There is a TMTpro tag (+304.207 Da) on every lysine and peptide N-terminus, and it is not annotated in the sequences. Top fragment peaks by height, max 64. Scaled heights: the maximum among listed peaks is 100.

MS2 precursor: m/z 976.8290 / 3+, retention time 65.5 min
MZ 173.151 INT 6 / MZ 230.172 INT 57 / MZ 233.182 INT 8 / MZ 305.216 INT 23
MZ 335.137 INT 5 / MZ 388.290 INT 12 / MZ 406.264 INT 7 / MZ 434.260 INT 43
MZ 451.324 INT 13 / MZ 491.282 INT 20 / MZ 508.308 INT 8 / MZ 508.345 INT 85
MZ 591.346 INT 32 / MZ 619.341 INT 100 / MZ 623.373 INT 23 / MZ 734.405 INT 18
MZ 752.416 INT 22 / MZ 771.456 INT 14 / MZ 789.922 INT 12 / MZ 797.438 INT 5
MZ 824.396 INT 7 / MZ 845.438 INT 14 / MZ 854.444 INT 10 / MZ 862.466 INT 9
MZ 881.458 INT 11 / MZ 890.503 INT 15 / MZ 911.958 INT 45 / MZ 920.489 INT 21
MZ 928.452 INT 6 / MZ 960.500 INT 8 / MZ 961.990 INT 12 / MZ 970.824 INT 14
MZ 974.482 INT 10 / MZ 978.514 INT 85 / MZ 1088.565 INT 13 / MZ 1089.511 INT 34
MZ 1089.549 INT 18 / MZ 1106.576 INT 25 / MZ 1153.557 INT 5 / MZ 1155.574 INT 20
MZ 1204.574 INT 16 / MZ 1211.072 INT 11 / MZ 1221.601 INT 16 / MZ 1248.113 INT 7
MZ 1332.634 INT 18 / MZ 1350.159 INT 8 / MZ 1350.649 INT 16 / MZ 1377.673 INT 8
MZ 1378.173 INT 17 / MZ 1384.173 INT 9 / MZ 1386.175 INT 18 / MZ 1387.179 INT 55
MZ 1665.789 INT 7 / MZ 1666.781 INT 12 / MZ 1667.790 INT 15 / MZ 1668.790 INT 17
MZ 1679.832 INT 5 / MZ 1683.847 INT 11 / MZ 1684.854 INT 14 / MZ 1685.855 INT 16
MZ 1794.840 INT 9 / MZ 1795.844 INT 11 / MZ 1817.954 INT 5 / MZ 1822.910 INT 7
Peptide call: EGQPEEDGKEDQPEEDGK
Confidence: 0.99
Could also be: -
PTMs: only the fixed ones
Formula: C104[13C]21H197N25[15N]6O48
Matched intensity: 67%
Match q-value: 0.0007
Protein: High mobility group nucleosome-binding domain-containing protein 5 (Hmgn5, Q9JL35)
Organism: Mus musculus
Residues the ladder does not order: P4-E5, G8-K9
Identified fragments: 619.34 (b3), 508.35 (y2), 978.51 (y6), 911.96 (b11++), 434.26 (b1), 1089.51 (b7), 591.35 (a3), 1106.58 (y7), 305.22 (whole tag), 623.37 (y3), 752.42 (y4), 920.49 (y11++), 1155.57 (y15++), 491.28 (b2), 734.41 (y4-H2O), 1332.63 (y9-H2O), 1089.55 (y7-NH3), 1350.65 (y9), 1221.60 (y8), 1204.57 (y8-NH3), 845.44 (b5), 970.82 (precursor-H2O+++), 1088.57 (y7-H2O), 451.32 (y1), 789.92 (b9++), 1211.07 (b16++), 881.46 (y5), 974.48 (b6), 854.44 (b10++), 960.50 (y6-H2O), 1822.91 (b11), 1248.11 (y17++), 406.26 (a1), 1153.56 (b15++)

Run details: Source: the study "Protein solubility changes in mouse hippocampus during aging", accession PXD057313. Sample source (organism): Mus musculus. The sample: run type: fraction series; material: hippocampus; fraction: 8. Proteolytic enzyme: trypsin. MS2 spectra: HCD, acquired on Orbitrap Exploris 480.